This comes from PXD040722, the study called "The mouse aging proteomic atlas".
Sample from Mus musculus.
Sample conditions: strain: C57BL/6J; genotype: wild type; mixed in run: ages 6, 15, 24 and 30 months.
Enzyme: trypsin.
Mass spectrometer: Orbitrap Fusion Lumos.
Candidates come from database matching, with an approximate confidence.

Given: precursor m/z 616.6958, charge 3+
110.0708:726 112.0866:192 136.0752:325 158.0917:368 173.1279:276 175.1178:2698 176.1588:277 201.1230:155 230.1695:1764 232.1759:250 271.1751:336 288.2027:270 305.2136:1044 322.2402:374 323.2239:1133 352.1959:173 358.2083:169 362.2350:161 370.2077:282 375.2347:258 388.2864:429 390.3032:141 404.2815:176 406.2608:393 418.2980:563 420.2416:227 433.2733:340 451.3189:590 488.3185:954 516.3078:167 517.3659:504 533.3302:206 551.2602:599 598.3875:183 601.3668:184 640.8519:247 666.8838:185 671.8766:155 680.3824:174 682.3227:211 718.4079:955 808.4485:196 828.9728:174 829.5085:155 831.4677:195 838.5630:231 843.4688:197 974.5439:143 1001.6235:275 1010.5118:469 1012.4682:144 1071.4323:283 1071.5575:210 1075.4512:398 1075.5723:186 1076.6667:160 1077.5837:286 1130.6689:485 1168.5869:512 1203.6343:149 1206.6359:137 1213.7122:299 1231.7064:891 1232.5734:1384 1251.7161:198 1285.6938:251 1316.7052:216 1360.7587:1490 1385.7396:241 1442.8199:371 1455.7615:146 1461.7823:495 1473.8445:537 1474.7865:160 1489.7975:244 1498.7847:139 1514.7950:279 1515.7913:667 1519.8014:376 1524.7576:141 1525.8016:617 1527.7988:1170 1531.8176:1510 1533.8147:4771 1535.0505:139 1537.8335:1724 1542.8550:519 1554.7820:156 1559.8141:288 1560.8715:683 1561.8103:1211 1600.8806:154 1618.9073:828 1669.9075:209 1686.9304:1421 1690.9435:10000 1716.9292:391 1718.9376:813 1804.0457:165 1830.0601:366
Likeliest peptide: (+304.21)-TK(+304.21)YETELSLR [confident]
Molecular formula: C70[13C]14H140N16[15N]4O25
Calculated monoisotopic mass: 1847.0650 Da
Matched intensity: 24%
Bond coverage: 9 of 9
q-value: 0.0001
Residues whose order the peaks leave open: none
Explained peaks: 112.0866: immonium R-NH3, 136.0752: immonium Y, 158.0917: y1-NH3, 175.1178: y1, 271.1751: y2-NH3, 288.2027: y2, 305.2136: tag ion, 358.2083: y3-NH3, 375.2347: y3, 406.2608: b1, 488.3185: y4, 671.8766: b6-H2O 2+, 718.4079: y6, 828.9728: b9-NH3 2+, 838.5630: b2, 1001.6235: b3, 1010.5118: y8, 1130.6689: b4, 1213.7122: b5-H2O, 1231.7064: b5, 1360.7587: b6, 1442.8199: y9, 1473.8445: b7, 1542.8550: b8-H2O, 1560.8715: b8